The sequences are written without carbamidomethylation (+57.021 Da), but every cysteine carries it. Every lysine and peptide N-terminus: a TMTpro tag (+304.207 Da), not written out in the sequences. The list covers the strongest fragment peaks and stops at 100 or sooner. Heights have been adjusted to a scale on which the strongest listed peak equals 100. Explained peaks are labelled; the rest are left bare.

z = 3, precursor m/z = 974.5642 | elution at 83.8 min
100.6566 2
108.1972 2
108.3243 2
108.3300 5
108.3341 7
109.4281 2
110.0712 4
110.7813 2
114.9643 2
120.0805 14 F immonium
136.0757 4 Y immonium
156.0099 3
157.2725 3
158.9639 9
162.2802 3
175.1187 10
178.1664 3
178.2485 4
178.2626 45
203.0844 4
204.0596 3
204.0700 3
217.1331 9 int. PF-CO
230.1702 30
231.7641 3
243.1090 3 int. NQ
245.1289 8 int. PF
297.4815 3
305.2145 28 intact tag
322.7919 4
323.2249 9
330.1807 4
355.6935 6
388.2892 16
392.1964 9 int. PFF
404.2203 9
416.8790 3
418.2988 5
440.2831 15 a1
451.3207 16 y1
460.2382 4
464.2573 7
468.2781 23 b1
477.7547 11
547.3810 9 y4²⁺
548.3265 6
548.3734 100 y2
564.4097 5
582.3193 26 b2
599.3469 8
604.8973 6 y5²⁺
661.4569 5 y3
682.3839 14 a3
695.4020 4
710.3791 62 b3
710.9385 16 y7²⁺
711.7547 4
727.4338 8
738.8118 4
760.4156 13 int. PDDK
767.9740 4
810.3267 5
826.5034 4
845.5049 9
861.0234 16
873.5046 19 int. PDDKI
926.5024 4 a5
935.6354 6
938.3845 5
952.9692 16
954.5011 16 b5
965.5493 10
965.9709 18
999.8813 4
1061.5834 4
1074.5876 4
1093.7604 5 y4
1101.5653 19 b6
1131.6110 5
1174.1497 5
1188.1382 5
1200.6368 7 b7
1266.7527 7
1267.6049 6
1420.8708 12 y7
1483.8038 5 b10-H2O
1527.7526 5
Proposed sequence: YNQPFFVTSLPDDKIPK
Assignment confidence: very high, 99%
Molecular formula: C119[13C]21H216N24[15N]6O36 | Theoretical neutral mass: 2920.6520 Da | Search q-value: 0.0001 | Measured neutral mass: 2920.671 Da

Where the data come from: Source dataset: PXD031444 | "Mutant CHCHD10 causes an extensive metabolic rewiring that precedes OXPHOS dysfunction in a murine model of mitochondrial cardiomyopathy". Sampled organism(s): Mus musculus. Experimental condition: material: heart. Enzyme: trypsin. Instrument and fragmentation method: Orbitrap Fusion Lumos, HCD.